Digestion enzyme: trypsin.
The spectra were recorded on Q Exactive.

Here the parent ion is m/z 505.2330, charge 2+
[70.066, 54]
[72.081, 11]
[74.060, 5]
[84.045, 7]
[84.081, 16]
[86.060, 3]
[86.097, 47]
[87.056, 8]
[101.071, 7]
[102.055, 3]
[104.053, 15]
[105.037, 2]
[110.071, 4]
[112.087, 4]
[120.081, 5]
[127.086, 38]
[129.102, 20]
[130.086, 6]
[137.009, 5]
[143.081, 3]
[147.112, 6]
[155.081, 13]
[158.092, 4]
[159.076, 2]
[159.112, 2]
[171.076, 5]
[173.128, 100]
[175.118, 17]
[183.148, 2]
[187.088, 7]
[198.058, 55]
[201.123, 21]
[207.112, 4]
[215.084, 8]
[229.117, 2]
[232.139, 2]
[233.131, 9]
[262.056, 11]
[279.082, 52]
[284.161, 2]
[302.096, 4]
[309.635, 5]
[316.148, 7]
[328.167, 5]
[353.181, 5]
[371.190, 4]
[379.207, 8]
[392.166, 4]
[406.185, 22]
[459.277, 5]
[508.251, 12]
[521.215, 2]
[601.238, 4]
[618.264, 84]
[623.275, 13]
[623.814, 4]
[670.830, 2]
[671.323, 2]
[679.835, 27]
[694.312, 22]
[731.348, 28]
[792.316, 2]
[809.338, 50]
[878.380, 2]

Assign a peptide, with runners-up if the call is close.
SLDADEFGR
Match probability: 99%

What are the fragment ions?
y1 +R at 175.118 | y2 +G at 232.139 | y3 +F at 379.207 | y4 +E at 508.251 | y5 +D at 623.275 | y6 +A at 694.312 | y7 +D at 809.338 | b2 +SL at 201.123 | b3 +D at 316.148 | y1-NH3 at 158.092 | y7-NH3 at 792.316 | a2 at 173.128 | int(DAD) at 302.096 | imm E-H2O at 84.045 | imm L/I at 86.097 | imm E at 102.055 | imm R-NH3 at 112.087 | imm F at 120.081

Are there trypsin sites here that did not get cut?
None were missed.

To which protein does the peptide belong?
Calcyphosin (CAPS, A0A5F7ZLB5, Macaca mulatta), residues 155 to 163.

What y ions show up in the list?
y1, y2, y3, y4, y5, y6 and y7.

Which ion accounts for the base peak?
m/z 173.128 = a2; the first 2 residues (SL), charge 1+, minus CO.